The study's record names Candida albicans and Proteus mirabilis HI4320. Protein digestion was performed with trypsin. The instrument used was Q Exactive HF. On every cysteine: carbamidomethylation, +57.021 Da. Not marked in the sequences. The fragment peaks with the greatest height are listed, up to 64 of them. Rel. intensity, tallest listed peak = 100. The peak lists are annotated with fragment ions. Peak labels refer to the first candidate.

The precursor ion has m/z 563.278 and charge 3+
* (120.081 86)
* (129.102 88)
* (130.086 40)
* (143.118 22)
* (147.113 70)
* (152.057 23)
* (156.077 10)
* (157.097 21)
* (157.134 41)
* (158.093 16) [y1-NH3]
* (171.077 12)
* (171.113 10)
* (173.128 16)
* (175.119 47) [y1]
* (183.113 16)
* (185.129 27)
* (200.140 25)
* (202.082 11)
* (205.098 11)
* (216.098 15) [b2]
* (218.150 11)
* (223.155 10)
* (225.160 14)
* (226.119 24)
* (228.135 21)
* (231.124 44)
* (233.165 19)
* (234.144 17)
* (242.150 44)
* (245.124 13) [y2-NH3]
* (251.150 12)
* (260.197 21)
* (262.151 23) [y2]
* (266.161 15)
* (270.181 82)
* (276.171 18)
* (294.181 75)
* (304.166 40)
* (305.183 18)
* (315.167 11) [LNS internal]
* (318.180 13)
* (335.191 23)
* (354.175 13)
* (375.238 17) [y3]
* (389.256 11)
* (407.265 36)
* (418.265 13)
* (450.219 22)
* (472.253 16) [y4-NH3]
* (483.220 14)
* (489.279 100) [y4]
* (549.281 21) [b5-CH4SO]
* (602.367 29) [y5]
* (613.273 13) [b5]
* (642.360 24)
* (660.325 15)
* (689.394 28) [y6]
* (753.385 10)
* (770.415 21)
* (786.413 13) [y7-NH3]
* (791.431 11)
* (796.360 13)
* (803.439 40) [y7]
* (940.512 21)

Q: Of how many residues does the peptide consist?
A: A total of 15 residues.

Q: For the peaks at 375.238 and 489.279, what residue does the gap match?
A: Peak-to-peak difference 114.041; matches asparagine (N), residue mass 114.043.

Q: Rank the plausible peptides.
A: NTM(+15.99)HLNSANSINISR
Conf.: confident, 99%
Probably mixed in: LAGLQSHLSAK, charge 2, m/z 562.82; its peaks: y1 147.11, b2 185.13, y2 218.15, b3 242.15, y3 305.18, y4 418.27, y6 642.36, y7 770.42